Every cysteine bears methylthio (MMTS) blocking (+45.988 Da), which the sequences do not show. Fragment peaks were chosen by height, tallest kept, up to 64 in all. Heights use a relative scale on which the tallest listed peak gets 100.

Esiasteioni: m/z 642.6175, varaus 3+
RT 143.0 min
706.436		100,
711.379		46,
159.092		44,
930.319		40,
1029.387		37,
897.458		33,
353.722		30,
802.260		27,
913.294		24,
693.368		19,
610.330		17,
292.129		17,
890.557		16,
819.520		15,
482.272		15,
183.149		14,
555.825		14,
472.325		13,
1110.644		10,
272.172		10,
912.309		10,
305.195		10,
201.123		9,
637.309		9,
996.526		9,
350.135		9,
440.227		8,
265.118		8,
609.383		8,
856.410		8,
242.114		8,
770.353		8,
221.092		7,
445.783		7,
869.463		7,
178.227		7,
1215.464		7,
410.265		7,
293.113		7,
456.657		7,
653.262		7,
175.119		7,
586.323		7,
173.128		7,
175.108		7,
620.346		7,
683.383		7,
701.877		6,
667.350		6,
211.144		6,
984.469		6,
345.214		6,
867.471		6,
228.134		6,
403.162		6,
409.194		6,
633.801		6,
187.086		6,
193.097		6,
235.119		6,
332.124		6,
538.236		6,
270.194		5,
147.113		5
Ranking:
#1 RIPDQTWVQCDECLK [almost certain, 99%]
PTMs: only the fixed ones | Calculated monoisotopic mass: 1924.8304 Da | Protein: MORC family CW-type zinc finger protein 4 (Morc4, Q8BMD7) | Location: 417-431 | Taxon: Mus musculus
Peak labels: 147.113 y1; 159.092 W immonium; 175.119 b3-H2O(2+); 183.149 internal IP-CO; 211.144 internal IP; 228.134 internal VQ; 270.194 b2; 409.194 y3; 440.227 b7-H2O(2+); 456.657 y7-H2O(2+); 482.272 b4; 538.236 y4; 610.330 b5; 653.262 y5; 683.383 a6; 693.368 b6-H2O; 711.379 b6; 802.260 y6; 869.463 a7; 897.458 b7; 912.309 y7-H2O; 913.294 y7-NH3; 930.319 y7; 996.526 b8; 1029.387 y8; 1215.464 y9

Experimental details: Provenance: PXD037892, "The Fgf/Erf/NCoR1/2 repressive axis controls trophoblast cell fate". The sample analysed here came from Mus musculus. Experimental condition: strain: TSGFP trophoblast stem cell line; material: trophoblast stem cells; genotype: Tbl1x-3xFlag overexpression; treatment: PD0325901; dose: 3 µM; extract: anti-FLAG co-immunoprecipitation of nuclear extract, on-bead digest; method: Orbitrap Fusion Lumos. Digestion: trypsin. Fragmentation by HCD.